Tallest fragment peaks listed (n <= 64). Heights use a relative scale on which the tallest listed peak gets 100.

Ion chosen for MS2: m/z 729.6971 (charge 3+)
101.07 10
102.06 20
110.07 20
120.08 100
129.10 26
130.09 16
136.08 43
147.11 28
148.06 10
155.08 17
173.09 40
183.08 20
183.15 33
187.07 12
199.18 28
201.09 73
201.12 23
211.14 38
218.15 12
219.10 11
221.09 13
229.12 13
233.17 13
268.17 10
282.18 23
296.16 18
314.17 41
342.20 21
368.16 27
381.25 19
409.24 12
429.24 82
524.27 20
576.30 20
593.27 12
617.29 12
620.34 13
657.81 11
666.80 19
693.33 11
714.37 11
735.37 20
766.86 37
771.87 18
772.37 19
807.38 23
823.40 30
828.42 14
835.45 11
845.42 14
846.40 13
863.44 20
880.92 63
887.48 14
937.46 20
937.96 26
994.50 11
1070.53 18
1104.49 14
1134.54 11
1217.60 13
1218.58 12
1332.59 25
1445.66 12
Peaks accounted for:
120.08 Imm-F
429.24 y4
201.09 b2
880.92 y16^2+
314.17 b3
173.09 a2
211.14 internal PL
766.86 y14^2+
183.15 internal PL-CO
823.40 y15^2+
937.96 y17^2+ 13C
282.18 internal PLA
201.12 internal ID-CO
342.20 internal LID
183.08 b2-H2O
110.07 Imm-H
937.46 y17^2+
102.06 a1
576.30 y5
524.27 b5-H2O
296.16 b3-H2O
1070.53 y10
229.12 internal ID
1217.60 y11
187.07 internal GE
409.24 b4-H2O
219.10 y2
148.06 y1
Best candidate: EALIDLGEEFSGRGHFPLAE (near certain)
Mods: none
Theoretical neutral mass: 2186.0644 Da
Precursor error: +2.3 ppm
Intensity explained: 59%
Cleavages seen: 11 of 19
Residues whose order the peaks leave open: E1-A2, G7-E9, S11-H15, P17-L18

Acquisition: organism=Homo sapiens. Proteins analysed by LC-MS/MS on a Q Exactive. Sample details: method: Q Exactive, LC-MS/MS. Fragmentation was done with HCD.